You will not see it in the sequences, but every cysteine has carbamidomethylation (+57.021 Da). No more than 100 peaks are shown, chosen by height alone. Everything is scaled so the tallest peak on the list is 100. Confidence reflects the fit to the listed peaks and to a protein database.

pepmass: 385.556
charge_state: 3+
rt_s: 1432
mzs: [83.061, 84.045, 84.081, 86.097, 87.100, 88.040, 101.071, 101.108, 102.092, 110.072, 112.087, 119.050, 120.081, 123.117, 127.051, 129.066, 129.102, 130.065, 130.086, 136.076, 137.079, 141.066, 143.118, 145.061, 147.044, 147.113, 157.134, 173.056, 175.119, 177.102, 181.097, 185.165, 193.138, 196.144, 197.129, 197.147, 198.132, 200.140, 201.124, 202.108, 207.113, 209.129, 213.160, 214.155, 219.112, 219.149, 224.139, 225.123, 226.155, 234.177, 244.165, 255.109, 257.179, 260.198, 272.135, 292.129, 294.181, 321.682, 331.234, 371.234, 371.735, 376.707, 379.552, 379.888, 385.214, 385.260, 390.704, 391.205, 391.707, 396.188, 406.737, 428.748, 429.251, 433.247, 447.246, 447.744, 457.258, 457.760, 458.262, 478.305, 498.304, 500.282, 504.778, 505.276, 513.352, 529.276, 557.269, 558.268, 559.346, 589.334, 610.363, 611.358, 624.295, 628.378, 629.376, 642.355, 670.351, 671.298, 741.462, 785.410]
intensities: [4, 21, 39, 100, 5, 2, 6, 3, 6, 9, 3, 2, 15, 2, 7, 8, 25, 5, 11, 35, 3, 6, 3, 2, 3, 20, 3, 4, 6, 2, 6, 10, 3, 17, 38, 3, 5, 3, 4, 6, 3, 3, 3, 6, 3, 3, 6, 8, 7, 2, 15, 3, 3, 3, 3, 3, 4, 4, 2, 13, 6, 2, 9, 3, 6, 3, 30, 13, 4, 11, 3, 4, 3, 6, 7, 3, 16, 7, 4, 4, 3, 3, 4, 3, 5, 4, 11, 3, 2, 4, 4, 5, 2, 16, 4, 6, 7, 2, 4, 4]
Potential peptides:
#1 QLGDIDRLPK (confidence 99%)
Modifications: none
Intensity explained: 59%
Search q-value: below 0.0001
Neutral mass: 1153.646 Da
Assignments:
86.097	Imm-L/I
84.081	Imm-K-17
390.704	b7-18^2+
129.102	y1-18
84.045	Imm-Q-17
147.113	y1
457.258	y8^2+
628.378	y5
244.165	y2
391.205	b7-18^2+ isotope
371.234	y6^2+
130.086	y1-17
396.188	b4-18
379.552	precursor-18^3+
225.123	b2-17
457.760	y8^2+ isotope
447.246	b8-18^2+
226.155	y2-18
224.139	b2-18
371.735	y6^2+ isotope
101.071	a1
214.155	a2
87.100	Imm-L/I isotope
513.352	y4
741.462	y6
173.056	int. GD
391.707	b7-18^2+ 2nd isotope
428.748	y7^2+
629.376	y5 isotope
504.778	b9^2+
458.262	y8^2+ 2nd isotope
610.363	y5-18
379.888	precursor-18^3+ isotope
447.744	b8-18^2+ isotope
257.179	y4^2+
429.251	y7^2+ isotope
272.135	int. DR
112.087	Imm-R-17
505.276	b9^2+ isotope
498.304	int. IDRL
101.108	Imm-K
88.040	Imm-D
145.061	int. GD-28
624.295	b6-18

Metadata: Proteins were digested with trypsin. Acquired on Q Exactive HF with HCD.